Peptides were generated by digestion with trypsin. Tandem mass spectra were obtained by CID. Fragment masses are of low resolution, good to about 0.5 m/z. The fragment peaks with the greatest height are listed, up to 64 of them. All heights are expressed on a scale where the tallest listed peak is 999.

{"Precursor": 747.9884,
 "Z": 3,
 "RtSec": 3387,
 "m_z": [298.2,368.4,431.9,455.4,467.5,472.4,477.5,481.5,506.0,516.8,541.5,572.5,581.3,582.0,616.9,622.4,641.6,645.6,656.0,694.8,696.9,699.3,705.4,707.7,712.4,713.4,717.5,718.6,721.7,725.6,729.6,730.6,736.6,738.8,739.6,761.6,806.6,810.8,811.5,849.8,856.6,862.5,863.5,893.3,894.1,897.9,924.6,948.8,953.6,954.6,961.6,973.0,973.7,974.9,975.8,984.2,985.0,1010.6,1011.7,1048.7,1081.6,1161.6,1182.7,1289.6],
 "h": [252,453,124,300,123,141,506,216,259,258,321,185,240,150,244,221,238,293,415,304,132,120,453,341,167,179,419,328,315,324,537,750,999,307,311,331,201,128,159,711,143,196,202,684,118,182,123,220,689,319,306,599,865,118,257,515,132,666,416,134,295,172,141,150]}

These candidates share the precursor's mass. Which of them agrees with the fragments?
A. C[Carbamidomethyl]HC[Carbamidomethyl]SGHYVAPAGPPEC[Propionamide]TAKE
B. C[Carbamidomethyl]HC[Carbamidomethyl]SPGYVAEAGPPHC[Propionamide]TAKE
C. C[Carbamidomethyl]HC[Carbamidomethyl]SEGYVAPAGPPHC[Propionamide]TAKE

Candidate B. Matching b and y ions: 10 for A, 28 for B and 22 for C.

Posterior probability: 0.90
Peak annotations: [(849.8, "y16++"), (953.6, "y8+"), (893.3, "y17++"), (1010.6, "y9+"), (973.0, "y18++"), (984.2, "b18++"), (477.5, "y8++"), (1011.7, "y9+ isotope"), (541.5, "y10++"), (954.6, "y8+ isotope"), (694.8, "y19+++"), (1081.6, "y10+"), (645.6, "b12++"), (506.0, "y9++"), (516.8, "b9++"), (298.2, "b2+"), (616.9, "b11++"), (581.3, "b10++"), (641.6, "y12++"), (622.4, "y5+"), (948.8, "b17++"), (481.5, "b8++"), (862.5, "b7+"), (572.5, "b10-H2O++"), (897.9, "b16++"), (1161.6, "b10+"), (1289.6, "b12+"), (856.6, "y7+"), (810.8, "b15++"), (431.9, "b7++"), (699.3, "b6+")]